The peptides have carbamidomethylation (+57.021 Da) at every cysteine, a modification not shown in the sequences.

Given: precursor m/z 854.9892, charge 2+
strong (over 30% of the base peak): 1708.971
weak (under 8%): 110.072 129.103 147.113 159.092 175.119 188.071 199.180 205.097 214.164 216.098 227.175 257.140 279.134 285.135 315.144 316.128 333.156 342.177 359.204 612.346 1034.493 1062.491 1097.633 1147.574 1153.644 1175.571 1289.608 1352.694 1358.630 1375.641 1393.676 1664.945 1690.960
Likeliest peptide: LLISEGNTLRPGVPSR (confidence 90%)
Formula: C74H129N23O23
Matched peaks:
| m/z | ion |
|---|---|
| 1708.971 | precursor |
| 612.346 | y6 |
| 1153.644 | y11 |
| 227.175 | b2 |
| 175.119 | y1 |
| 199.180 | a2 |
| 359.204 | y3 |
| 1352.694 | y13-NH3 |
| 1097.633 | b10 |
| 342.177 | y3-NH3 |

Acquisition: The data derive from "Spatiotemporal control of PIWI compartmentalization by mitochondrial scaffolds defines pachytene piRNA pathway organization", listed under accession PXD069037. The sample was prepared from Mus musculus. Conditions of this sample: material: testis; genotype: wild type; time: adult; extract: immunoprecipitate. The peptides come from proteins digested with trypsin. Analysis was carried out on Q Exactive. These are deconvoluted peaks, so an ion of higher charge, the precursor included, can appear at its 1+ m/z.